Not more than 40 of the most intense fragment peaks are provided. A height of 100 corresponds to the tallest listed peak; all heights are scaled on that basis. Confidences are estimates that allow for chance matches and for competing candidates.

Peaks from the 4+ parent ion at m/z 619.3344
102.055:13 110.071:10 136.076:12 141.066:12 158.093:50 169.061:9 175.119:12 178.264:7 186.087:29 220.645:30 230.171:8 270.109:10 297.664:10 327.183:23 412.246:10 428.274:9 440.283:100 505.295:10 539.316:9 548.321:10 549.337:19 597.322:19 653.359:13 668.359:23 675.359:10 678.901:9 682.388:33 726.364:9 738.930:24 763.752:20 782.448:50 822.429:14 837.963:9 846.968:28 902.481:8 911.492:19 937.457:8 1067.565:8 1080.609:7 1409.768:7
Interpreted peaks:
y1 +R: 175.119
y4 2+ +TFK(+304.21): 428.274
y6 2+ +LE: 549.337
y7 3+ +H: 412.246
y8 2+ +E: 682.388
y9 2+ +L: 738.930
y10 2+ +S: 782.448
y11 2+ +E: 846.968
y12 2+ +E: 911.492
b3 +(+304.21)-NAY: 653.359
y1-NH3: 158.093
y11-H2O 2+: 837.963
y12-H2O 2+: 902.481
immonium E: 102.055
immonium H: 110.071
immonium Y: 136.076
Proposed sequence: (+304.21)-NAYEESLEHLETFK(+304.21)R
Confidence: 99%
Modified residues: a TMTpro tag on the N-terminus and a TMTpro tag on K14
Intensity explained: 44%
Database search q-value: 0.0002
Precursor neutral mass: 2473.308 Da
Order not shown by the fragments: N1-Y3, L10-E11, T12-K14

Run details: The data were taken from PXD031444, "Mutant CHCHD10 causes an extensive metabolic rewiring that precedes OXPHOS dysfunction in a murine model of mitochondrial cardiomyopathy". The sample was sourced from Mus musculus. Sample conditions: material: heart. Protease for the digest: trypsin. Instrument: Orbitrap Fusion Lumos (fragmentation by HCD).